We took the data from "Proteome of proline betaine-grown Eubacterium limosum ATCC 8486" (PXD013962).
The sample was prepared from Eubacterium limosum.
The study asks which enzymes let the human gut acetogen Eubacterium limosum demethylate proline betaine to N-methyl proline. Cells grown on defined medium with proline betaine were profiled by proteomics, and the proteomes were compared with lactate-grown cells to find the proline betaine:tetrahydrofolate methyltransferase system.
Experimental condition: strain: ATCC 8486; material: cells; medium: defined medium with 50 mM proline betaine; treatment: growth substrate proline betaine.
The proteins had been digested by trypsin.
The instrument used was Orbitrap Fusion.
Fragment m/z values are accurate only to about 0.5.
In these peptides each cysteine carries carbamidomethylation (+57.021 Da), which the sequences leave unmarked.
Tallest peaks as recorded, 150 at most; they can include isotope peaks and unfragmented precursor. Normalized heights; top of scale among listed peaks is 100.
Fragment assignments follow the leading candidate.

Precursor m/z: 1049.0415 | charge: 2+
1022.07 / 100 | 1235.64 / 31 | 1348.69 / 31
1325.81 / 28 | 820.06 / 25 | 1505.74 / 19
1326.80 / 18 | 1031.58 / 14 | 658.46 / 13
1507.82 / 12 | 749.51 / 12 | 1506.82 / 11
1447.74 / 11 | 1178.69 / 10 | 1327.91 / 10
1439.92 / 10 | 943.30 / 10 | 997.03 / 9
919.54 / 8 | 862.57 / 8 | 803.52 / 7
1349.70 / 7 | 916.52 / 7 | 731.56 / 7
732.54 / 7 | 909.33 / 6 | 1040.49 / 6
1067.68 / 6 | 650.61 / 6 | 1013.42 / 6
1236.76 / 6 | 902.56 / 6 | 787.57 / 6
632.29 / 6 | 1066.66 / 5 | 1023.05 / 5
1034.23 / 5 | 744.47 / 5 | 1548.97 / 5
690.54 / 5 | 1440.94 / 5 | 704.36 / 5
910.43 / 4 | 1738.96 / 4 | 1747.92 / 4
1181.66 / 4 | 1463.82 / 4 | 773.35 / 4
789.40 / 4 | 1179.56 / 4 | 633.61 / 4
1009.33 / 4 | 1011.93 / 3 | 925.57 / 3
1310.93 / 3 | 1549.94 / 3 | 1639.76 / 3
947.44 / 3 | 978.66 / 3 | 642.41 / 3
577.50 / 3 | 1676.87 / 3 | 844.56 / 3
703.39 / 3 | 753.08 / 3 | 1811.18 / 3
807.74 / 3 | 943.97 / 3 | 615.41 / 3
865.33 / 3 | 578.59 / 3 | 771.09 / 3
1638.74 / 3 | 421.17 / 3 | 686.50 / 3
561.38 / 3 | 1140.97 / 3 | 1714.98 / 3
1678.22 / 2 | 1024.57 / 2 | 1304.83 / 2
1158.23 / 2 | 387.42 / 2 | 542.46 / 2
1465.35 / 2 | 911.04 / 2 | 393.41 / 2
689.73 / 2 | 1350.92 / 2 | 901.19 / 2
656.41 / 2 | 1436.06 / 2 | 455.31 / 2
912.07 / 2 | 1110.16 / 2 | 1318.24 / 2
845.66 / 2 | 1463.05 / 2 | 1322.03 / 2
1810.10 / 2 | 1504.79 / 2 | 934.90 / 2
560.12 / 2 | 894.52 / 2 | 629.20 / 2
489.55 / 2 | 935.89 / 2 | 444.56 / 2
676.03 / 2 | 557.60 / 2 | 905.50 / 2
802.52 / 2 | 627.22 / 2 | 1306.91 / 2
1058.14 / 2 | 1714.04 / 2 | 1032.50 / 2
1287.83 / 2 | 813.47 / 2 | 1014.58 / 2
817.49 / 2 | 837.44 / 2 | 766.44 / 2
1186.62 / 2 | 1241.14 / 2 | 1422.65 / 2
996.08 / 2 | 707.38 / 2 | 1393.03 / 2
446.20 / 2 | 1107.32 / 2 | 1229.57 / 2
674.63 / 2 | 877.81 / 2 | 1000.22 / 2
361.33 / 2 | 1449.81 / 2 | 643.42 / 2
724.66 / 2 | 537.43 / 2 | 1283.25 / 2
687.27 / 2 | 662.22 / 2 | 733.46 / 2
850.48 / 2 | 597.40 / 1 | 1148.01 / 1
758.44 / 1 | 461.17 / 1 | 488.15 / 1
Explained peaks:
561.38 → y5
658.46 → y6
787.57 → y7
916.52 → y8
1031.58 → y9
1178.69 → y10
1235.64 → y11
1348.69 → y12
1447.74 → y13
1548.97 → y14
1676.87 → y15
1747.92 → y16
943.30 → y17^2
749.51 → b7
862.57 → b8
919.54 → b9
1066.66 → b10
1181.66 → b11
1439.92 → b13
1738.96 → b16
731.56 → b7-18
844.56 → b8-18
902.56 → b9-17
393.41 → a4
845.66 → b8-18+i
1032.50 → y9+i
1179.56 → y10+i
1236.76 → y11+i
1349.70 → y12+i
1440.94 → b13+i
1549.94 → y14+i
Proposed peptides:
#1 VLHAQTVIGFDEEPAMAIR, probability 99%
Calculated mass: 2096.0725 Da
Share of listed intensity explained: 32%
Bond coverage: 14 of 18
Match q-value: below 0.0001
Organism: Eubacterium limosum
Precursor neutral mass: 2096.068 Da